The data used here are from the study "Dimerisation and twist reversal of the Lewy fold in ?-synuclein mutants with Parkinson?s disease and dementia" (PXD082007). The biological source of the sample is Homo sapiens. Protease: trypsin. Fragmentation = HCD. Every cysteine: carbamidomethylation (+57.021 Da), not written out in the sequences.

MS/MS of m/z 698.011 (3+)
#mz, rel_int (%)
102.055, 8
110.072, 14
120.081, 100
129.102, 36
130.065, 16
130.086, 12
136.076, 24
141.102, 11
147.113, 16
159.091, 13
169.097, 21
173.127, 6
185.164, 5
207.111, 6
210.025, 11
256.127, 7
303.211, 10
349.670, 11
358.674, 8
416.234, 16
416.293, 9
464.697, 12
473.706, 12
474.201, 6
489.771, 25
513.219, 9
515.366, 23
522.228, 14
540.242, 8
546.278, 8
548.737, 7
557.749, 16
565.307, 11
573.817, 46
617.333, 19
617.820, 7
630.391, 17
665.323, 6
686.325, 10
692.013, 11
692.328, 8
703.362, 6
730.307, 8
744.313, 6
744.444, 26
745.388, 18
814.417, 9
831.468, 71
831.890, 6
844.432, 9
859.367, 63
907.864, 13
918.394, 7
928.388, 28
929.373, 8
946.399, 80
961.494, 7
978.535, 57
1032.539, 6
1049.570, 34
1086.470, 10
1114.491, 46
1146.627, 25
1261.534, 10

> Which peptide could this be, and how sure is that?
EARNSWDSPAFSNDVIRK
Confidence in the match: 99%

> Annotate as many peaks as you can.
102.055 = a1, 120.081 = imm. F, 129.102 = y1-H2O, 130.086 = y1-NH3, 141.102 = int(PA-CO), 147.113 = y1, 159.091 = imm. W, 169.097 = int(PA), 256.127 = int(SPA), 303.211 = y2, 416.234 = y7++, 416.293 = y3, 464.697 = b8-H2O++, 473.706 = b8++, 489.771 = y8++, 513.219 = b9-H2O++, 515.366 = y4, 522.228 = b9++, 548.737 = b10-H2O++, 557.749 = b10++, 565.307 = y10-NH3++, 573.817 = y10++, 617.333 = y11++, 630.391 = y5, 692.013 = p-H2O+++, 692.328 = p-NH3+++, 831.468 = y7, 859.367 = b7, 928.388 = b8-H2O, 929.373 = b8-NH3, 946.399 = b8, 978.535 = y8, 1032.539 = y9-NH3, 1049.570 = y9, 1114.491 = b10, 1146.627 = y10

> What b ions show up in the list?
b7, b8, b9 and b10.